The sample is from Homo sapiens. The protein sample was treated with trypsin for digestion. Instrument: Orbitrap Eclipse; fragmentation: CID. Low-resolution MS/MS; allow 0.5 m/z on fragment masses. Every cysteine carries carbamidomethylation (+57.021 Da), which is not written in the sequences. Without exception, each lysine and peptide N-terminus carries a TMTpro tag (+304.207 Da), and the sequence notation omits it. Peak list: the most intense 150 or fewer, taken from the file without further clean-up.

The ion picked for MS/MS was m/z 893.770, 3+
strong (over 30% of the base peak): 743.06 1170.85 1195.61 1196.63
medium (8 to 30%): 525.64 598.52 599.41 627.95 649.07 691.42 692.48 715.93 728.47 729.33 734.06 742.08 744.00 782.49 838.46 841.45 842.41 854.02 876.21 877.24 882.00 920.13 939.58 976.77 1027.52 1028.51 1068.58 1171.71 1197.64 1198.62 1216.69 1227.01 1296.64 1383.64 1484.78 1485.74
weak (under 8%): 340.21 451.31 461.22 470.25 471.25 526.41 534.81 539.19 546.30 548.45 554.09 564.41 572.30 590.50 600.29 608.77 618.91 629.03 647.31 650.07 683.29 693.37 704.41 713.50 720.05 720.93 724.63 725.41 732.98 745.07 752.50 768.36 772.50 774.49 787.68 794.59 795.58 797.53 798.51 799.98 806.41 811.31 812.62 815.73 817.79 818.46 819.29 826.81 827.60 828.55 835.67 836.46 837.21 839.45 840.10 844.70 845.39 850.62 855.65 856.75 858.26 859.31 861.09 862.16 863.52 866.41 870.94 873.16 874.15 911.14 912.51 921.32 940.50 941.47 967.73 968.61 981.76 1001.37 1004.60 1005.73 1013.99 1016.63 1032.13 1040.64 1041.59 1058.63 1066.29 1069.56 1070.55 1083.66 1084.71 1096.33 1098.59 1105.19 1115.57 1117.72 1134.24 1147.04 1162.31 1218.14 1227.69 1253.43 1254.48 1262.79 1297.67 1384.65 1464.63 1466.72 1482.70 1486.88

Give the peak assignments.
* 340.21 = y(3) +IAH
* 471.25 = y(4) +M
* 728.47 = y(6) +EQ
* 841.45 = y(7) +L
* 1027.52 = y(8) +W
* 1098.59 = y(9) +A
* 1195.61 = y(10) +P
* 598.52 = y(10)^2
* 1296.64 = y(11) +T
* 649.07 = y(11)^2
* 1482.70 = y(13) +GE
* 742.08 = y(13)^2
* 806.41 = y(14)^2 +E
* 870.94 = y(15)^2 +E
* 691.42 = b(4)
* 838.46 = b(5) +F
* 939.58 = b(6) +T
* 1068.58 = b(7) +E
* 627.95 = b(9)^2 +EG
* 1383.64 = b(10) +E
* 692.48 = b(10)^2
* 1484.78 = b(11) +T
* 743.06 = b(11)^2
* 920.13 = b(14)^2 +PAW
* 976.77 = b(15)^2 +L
* 1170.85 = b(18)^2 +EQM
* 1227.01 = b(19)^2 +I
* 734.06 = b(11)-H2O^2
* 782.49 = b(12)-H2O^2
* 729.33 = y(6) 13C
* 839.45 = b(5) 13C
* 842.41 = y(7) 13C
* 940.50 = b(6) 13C
* 1028.51 = y(8) 13C
* 1069.56 = b(7) 13C
* 1196.63 = y(10) 13C
* 1297.67 = y(11) 13C
* 1384.65 = b(10) 13C
* 1485.74 = b(11) 13C

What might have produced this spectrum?
ADSIFTEEGETPAWLEQMIAH (firm, 99%)